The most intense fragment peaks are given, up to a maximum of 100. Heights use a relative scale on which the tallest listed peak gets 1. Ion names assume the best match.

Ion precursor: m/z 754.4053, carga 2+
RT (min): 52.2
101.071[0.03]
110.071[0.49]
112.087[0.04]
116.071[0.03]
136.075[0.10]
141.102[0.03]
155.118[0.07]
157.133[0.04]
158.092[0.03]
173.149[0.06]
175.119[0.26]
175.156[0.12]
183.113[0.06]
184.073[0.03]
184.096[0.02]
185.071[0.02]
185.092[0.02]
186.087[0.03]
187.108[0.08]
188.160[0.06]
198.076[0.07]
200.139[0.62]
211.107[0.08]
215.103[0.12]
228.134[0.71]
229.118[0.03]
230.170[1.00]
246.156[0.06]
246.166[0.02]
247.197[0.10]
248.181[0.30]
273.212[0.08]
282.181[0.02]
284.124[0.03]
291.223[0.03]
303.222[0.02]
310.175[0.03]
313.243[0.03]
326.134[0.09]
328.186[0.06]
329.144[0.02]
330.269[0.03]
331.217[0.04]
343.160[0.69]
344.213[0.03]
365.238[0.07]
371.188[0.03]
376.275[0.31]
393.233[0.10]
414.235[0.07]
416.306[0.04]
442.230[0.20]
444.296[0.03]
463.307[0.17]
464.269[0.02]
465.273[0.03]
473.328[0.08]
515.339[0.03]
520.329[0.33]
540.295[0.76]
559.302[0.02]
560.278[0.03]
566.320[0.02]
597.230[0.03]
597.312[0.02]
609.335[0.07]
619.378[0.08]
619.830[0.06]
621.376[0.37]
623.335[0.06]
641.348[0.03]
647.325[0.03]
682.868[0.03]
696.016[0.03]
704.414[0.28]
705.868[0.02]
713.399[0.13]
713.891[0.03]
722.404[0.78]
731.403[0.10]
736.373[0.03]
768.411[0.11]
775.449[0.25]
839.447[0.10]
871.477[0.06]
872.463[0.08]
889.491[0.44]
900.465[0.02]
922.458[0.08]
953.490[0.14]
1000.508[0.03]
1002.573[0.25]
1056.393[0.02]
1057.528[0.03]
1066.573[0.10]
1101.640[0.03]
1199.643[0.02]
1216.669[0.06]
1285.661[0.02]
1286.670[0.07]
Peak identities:
- y(1), 376.275
- y(2), 463.307
- y(3), 520.329
- y(4), 621.376
- y(5), 768.411
- y(6), 839.447
- y(7), 953.490
- y(8), 1066.573
- b(2), 228.134
- b(3), 343.160
- b(4), 442.230
- y(5)-CH4SO, 704.414
- y(6)-CH4SO, 775.449
- y(7)-CH4SO, 889.491
- y(8)-CH4SO, 1002.573
- y(9)-CH4SO, 1101.640
- y(10)-CH4SO, 1216.669
- b(2)-NH3, 211.107
- b(3)-NH3, 326.134
- a(2), 200.139
- a(4), 414.235
- parent-CH4SO++, 722.404
- int IDV, 328.186
- cleaved tag, 230.170
ID: NIDVLNAM(+15.99)TGSK(+229.16)
Certainty: firm, 99%
Runners-up: n/a
Modifications: oxidation on M8 and a TMT 6/10/11-plex tag on K12; Chemical formula: C60[13C]4H111N16[15N]O22S; Theoretical neutral mass: 1506.7915 Da; Bonds covered: 10 of 11; Protein match: PfSNF2L (O00914); Taxon: Plasmodium falciparum; Observed mass: 1506.796 Da; Stretches of unproven order: N1-I2

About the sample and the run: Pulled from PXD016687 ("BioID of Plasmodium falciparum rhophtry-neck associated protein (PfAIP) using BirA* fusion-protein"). Origin (species): Plasmodium falciparum. Conditions of this sample: material: schizont-infected erythrocytes; genotype: PfAIP-2xFKBP-GFP with mCherry-FRB-BirA* ligase; extract: streptavidin enrichment of biotinylated proteins; method: TMT labelling, nanoLC-MS/MS Q Exactive Plus, positive DDA; mixed samples: rapalog-treated and untreated. The sample was digested using trypsin.